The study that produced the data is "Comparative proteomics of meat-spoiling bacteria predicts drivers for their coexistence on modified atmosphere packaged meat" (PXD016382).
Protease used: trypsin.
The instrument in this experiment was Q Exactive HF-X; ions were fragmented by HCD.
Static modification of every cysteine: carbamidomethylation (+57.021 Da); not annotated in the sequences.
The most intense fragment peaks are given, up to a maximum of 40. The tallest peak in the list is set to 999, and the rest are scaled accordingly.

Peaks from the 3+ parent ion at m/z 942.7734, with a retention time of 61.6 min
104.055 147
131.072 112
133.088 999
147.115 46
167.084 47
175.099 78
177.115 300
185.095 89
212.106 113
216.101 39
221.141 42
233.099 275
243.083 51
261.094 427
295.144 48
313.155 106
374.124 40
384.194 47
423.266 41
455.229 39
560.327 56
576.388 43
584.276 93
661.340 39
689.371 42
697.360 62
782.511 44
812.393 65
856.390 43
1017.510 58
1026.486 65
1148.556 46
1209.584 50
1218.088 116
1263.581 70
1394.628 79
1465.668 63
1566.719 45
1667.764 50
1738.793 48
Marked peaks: 147.115: y1 +K, 423.266: y3 +YI, 560.327: y4 +H, 689.371: y5 +E, 1017.510: y8 +NDV, 1148.556: y9 +M, 1263.581: y10 +D, 1394.628: y11 +M, 1465.668: y12 +A, 1566.719: y13 +T, 1667.764: y14 +T, 1738.793: y15 +A, 1026.486: y18++ +AEI, 1218.088: y22++, 812.393: y22+++, 261.094: b2 +EM, 243.083: b2-H2O, 374.124: b3-H2O, 233.099: a2, 212.106: internal PN, 216.101: internal NT, 295.144: internal PNT-H2O, 313.155: internal PNT, 384.194: internal PNTA, 455.229: internal PNTAA, 584.276: internal PNTAAE, 104.055: imm M
Best candidate: EMMPNTAAEIATTAMDMNDVEHYIK
Est. probability: 90%
Theoretical neutral mass: 2825.2380 Da | Mass error: +21.3 ppm | Share of listed intensity explained: 54% | Neutral mass: 2825.298 Da